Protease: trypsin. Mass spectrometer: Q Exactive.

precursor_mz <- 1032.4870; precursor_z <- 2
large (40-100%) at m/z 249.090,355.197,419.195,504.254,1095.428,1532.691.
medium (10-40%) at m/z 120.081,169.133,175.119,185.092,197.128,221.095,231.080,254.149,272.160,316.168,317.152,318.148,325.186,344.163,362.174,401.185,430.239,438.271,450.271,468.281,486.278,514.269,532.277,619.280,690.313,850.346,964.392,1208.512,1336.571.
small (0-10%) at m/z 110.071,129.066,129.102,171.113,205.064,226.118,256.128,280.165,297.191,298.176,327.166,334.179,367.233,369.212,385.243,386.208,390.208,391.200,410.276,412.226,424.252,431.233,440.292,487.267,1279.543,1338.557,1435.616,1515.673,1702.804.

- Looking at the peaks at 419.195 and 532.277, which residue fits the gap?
  The residue matching the gap of 113.082 is leucine or isoleucine (L/I), residue mass 113.084.

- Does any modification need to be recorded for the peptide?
  Yes, specifically oxidation on M1 and carbamidomethylation on C13.

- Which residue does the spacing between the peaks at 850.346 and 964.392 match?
  The residue matching the gap of 114.046 is asparagine (N), residue mass 114.043.

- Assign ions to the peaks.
  175.119 = y1, 390.208 = y4, 504.254 = y5, 619.280 = y6, 690.313 = y7, 850.346 = y8, 964.392 = y9, 1095.428 = y10, 1208.512 = y11, 1279.543 = y12, 1336.571 = y13, 1532.691 = y15, 1702.804 = y17, 249.090 = b2, 362.174 = b3, 419.195 = b4, 532.277 = b5, 1515.673 = y15-17, 185.092 = b2-64, 231.080 = b2-18, 298.176 = b3-64, 344.163 = b3-18, 355.197 = b4-64, 401.185 = b4-18, 468.281 = b5-64, 514.269 = b5-18, 221.095 = a2, 334.179 = a3, 391.200 = a4, 129.066 = internal GA, 169.133 = internal PV-28, 171.113 = internal LG, 197.128 = internal PV, 254.149 = internal PVG, 272.160 = internal TLG, 316.168 = internal AIM, 325.186 = internal PVGA, 367.233 = internal GLPV, 385.243 = internal TLGL, 438.271 = internal PVGAI

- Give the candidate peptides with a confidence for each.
  M[Oxidation]TLGLPVGAIMNC[Carbamidomethyl]ADNSGAR, probability 0.99

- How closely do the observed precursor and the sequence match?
  m/z (calc) = 1032.4872; error = -0.2 ppm.

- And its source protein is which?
  60S ribosomal protein L23 (NCU02905, Q7SHJ9), residues 15 to 34.